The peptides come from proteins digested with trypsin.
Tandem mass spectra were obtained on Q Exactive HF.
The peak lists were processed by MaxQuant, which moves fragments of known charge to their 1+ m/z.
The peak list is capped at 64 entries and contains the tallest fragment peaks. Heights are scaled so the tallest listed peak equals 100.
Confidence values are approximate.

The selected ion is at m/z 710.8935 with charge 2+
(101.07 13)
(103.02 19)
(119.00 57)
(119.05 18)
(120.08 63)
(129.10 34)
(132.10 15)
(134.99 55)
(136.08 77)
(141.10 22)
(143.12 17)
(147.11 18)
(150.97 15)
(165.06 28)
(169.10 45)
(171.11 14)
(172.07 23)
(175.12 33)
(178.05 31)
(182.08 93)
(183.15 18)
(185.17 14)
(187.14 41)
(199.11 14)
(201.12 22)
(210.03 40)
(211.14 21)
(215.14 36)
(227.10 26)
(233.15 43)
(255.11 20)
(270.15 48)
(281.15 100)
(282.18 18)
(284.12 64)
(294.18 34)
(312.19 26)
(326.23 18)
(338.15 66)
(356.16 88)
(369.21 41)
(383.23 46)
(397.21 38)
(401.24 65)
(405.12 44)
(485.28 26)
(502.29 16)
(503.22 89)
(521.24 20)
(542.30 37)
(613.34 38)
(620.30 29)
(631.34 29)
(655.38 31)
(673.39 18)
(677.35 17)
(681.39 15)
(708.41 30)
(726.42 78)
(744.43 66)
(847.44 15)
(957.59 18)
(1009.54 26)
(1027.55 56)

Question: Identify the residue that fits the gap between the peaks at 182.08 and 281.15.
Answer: The distance between the peaks is 99.07, which fits the residue mass of valine (V), 99.07.

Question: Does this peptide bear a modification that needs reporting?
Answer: Nope.

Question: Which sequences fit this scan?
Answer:
  APLTFTIPEGIVY | 90%

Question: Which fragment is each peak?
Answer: 281.15 y(2) | 182.08 y(1) | 726.42 b(7)-H2O | 136.08 imm(Y) | 744.43 b(7) | 284.12 internal-PEG | 120.08 imm(F) | 1027.55 b(10) | 383.23 b(4) | 169.10 b(2) | 397.21 internal-IPEG | 613.34 b(6)-H2O | 294.18 internal-PLT-H2O | 631.34 b(6) | 1009.54 b(10)-H2O | 312.19 internal-PLT | 141.10 a(2) | 673.39 internal-PLTFTI | 282.18 b(3) | 677.35 y(6)

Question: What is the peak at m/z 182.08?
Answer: At m/z 182.08: y(1), corresponding to the last residue (Y), charge 1+.

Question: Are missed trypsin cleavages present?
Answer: None were missed.

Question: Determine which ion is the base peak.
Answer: m/z 281.15 corresponds to y(2), i.e. the last 2 residues (VY), charge 1+.

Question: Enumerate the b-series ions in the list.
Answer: b2, b3, b4, b6, b7 and b10.